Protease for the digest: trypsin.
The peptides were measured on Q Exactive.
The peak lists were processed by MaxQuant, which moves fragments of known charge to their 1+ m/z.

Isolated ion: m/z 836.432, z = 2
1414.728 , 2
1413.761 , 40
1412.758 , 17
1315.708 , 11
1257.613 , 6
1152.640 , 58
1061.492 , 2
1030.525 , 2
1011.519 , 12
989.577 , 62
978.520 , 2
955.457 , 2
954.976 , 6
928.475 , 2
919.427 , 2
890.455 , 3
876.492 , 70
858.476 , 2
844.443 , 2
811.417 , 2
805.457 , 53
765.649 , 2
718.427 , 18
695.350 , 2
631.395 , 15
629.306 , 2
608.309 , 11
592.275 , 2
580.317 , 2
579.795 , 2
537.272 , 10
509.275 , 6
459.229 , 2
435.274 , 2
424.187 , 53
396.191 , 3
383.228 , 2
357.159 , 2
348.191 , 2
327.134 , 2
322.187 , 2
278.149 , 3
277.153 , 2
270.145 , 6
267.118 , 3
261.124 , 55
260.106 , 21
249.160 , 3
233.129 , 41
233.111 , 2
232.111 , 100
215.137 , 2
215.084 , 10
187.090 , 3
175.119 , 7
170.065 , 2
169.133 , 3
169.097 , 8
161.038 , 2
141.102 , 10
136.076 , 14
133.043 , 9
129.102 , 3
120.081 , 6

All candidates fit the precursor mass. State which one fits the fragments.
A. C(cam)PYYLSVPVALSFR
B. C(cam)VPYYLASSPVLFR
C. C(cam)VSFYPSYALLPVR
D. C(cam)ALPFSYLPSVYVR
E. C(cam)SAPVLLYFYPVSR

Result: B, C(cam)VPYYLASSPVLFR. b and y ions matched in the spectrum: 2 for A, 13 for B, 3 for C, 1 for D and 1 for E.

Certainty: 99%
Assignments:
y1 +R	175.12
y2 +F	322.19
y3 +L	435.27
y5 +PV	631.40
y6 +S	718.43
y7 +S	805.46
y8 +A	876.49
y9 +L	989.58
y10 +Y	1152.64
y11 +Y	1315.71
y12 +P	1412.76
b2 +C(cam)V	260.11
b3 +P	357.16
y8-H2O	858.48
a1	133.04
a2	232.11
internal PY-CO	233.13
internal YL-CO	249.16
internal PY	261.12
internal YL	277.15
internal YY	327.13
internal YLA	348.19
internal PYY	424.19
internal PYYL	537.27
internal PYYLA	608.31
imm. F	120.08
imm. Y	136.08